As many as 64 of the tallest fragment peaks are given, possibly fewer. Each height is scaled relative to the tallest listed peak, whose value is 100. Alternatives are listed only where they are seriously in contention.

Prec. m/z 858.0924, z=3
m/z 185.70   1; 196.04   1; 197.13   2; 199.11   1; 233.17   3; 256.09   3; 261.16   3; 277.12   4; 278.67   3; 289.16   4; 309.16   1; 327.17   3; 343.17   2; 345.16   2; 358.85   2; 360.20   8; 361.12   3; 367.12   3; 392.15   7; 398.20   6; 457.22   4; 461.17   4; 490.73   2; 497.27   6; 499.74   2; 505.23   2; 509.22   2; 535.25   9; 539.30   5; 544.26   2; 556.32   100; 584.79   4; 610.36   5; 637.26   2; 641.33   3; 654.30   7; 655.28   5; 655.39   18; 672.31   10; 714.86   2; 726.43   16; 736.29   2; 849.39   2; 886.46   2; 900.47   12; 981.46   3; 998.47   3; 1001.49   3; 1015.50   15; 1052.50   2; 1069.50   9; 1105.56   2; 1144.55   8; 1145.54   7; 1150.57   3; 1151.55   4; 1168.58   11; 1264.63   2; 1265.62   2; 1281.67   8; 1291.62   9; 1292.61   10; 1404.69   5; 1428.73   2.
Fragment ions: 289.16 y2 | 360.20 y3 | 556.32 y5 | 278.67 y5^2 | 655.39 y6 | 726.43 y7 | 900.47 y8 | 1015.50 y9 | 1144.55 y10 | 1291.62 y11 | 1404.69 y12 | 457.22 b4 | 544.26 b5 | 672.31 b6 | 998.47 b9 | 1069.50 b10 | 1168.58 b11 | 1281.67 b12 | 1428.73 b13 | 343.17 y3-17 | 539.30 y5-17 | 499.74 y9-17^2 | 654.30 b6-18 | 655.28 b6-17 | 981.46 b9-17 | 1150.57 b11-18 | 1151.55 b11-17 | 1264.63 b12-17 | 197.13 internal-VP | 199.11 internal-PT | 233.17 internal-IF-28 | 261.16 internal-IF | 277.12 internal-FE | 309.16 internal-QPT-18 | 327.17 internal-QPT | 345.16 internal-C(+71.04)AV | 361.12 internal-DC(+71.04)A | 392.15 internal-FED | 398.20 internal-PTQA | 497.27 internal-PTQAV | 505.23 internal-IFED | 610.36 internal-PTQAVI | 1265.62 b12-17 M+1 | 1292.61 y11 M+1
Interpretation: VGWNSQPTQAVIFEDC(+71.04)AVPVANR
P(correct): 99%
Mods: propionamide on C16
Explained intensity: 86%
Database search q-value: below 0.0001
From protein: Isobutyryl-CoA dehydrogenase, mitochondrial (ACAD8, Q0NXR6)
Species: Bos taurus
Measured neutral mass: 2571.255 Da

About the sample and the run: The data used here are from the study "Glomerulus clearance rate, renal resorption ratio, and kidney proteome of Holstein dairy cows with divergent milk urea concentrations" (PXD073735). Source organism: Bos taurus. Recorded for this sample: strain: German Holstein; material: kidney cortex and medulla; medium: total mixed ration, 15% crude protein. Protein digestion was performed with trypsin. The peptides were measured on Q Exactive HF.